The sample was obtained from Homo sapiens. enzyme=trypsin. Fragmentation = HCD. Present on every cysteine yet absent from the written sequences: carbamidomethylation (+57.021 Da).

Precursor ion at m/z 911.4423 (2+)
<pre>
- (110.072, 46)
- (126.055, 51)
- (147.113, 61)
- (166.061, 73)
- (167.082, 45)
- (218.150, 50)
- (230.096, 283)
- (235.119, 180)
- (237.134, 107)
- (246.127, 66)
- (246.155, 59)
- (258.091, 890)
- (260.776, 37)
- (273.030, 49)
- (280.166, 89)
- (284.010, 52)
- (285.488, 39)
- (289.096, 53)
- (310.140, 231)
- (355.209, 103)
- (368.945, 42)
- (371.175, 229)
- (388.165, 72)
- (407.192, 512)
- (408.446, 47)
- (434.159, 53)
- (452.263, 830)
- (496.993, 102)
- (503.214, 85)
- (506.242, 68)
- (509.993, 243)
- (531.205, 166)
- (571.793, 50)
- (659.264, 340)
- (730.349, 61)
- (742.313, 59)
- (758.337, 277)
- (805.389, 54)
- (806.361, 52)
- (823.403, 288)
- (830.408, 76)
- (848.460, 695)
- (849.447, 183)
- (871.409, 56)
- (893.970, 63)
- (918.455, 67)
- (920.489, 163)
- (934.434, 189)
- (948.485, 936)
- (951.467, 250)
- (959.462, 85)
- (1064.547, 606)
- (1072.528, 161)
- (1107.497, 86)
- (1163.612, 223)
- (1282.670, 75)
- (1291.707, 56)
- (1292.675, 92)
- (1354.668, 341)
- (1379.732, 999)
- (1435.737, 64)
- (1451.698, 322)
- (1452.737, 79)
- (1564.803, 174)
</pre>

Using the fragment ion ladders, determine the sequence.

The precursor at m/z 911.4423, charge 2+, has a neutral mass of 1820.870 Da.

Starting from water plus a proton (19.018), the y series reads from the C-terminus:
y1 147.113: +128.095 = K
y2 218.150: +71.037 = A
y3 355.209: +137.059 = H
y4 452.263: +97.054 = P
y(n) 823.403: +371.140 = a gap that this step does not resolve
y(n) 951.467: +128.064 = Q
y(n) 1064.547: +113.080 = L/I
y(n) 1163.612: +99.065 = V
y(n) 1451.698: +288.086 = maybe C(+57.02) + Q; order not shown
Last y -> MH+ (whole peptide): 370.18 = a gap that this step does not resolve

b ions in order from the N-terminus, measured from a proton (1.007):
b2 258.091: +257.084 = maybe C(+57.02) + P, or E + Q; order not shown
b3 371.175: +113.084 = L/I
b4 531.205: +160.030 = C(+57.02)
b5 659.264: +128.059 = Q
b6 758.337: +99.073 = V
b7 871.409: +113.072 = L/I

Putting the steps together: (257.084 Da)LCQVLQ(371.140 Da)PHAK. This is not a full sequence. Leu and Ile weigh the same, so both are written L.

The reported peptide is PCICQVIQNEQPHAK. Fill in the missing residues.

Gap 257.084 -> PC[+57.0215] (257.083)
Gap 371.140 -> NEQ (371.144)
Peptide mass: 1820.866 Da (calculated).

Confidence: 99%
What each peak is: 110.072 -> immonium H, 147.113 -> y1, 218.150 -> y2, 230.096 -> a2, 235.119 -> internal PH, 258.091 -> b2, 289.096 -> internal CQ, 355.209 -> y3, 371.175 -> b3, 388.165 -> internal CQV, 452.263 -> y4, 503.214 -> a4, 531.205 -> b4, 659.264 -> b5, 758.337 -> b6, 805.389 -> y7-18, 823.403 -> y7, 871.409 -> b7, 934.434 -> y8-17, 951.467 -> y8, 1064.547 -> y9, 1163.612 -> y10, 1451.698 -> y12, 1564.803 -> y13